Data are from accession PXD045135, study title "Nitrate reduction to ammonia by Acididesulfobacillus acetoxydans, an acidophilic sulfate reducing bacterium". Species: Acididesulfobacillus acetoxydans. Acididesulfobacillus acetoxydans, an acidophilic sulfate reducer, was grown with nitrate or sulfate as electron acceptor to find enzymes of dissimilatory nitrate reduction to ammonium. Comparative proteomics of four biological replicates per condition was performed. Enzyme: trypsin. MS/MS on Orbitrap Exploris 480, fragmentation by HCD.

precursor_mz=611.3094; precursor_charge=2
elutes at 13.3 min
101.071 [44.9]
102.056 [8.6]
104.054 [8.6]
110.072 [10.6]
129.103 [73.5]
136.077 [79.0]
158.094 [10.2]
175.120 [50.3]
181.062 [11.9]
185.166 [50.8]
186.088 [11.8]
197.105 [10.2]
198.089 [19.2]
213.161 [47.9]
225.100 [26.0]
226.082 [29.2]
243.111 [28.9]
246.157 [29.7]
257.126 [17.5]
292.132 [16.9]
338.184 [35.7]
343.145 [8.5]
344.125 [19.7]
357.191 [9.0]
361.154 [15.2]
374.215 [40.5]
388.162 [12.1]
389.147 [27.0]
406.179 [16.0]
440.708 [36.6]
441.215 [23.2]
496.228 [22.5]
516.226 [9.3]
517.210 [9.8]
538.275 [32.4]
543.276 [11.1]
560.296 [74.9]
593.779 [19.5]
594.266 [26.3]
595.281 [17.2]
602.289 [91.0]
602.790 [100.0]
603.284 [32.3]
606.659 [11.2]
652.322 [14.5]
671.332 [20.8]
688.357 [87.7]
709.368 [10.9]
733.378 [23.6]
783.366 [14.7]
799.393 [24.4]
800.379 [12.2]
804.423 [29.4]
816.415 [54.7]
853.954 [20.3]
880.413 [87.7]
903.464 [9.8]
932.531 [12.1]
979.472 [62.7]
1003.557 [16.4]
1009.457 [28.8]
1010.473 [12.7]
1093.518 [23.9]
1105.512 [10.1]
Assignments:
- imm E, 102.056
- imm M, 104.054
- imm H, 110.072
- y1-17, 158.094
- y1, 175.120
- a2, 185.166
- b2, 213.161
- internal PMN, 343.145
- y7^2, 440.708
- y3, 441.215
- y8-18^2, 496.228
- y4, 538.275
- precursor-17^2, 602.790
- y5, 652.322
- y6, 783.366
- y7, 880.413
- y8, 1009.457
- y9-17, 1105.512
Sequences that fit:
#1 VLEPMNPHER (0.99)
Chemical formula: C52H84N16O16S
Matched intensity: 30%
Bonds covered: 7 of 9
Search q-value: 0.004
Neutral mass: 1220.604 Da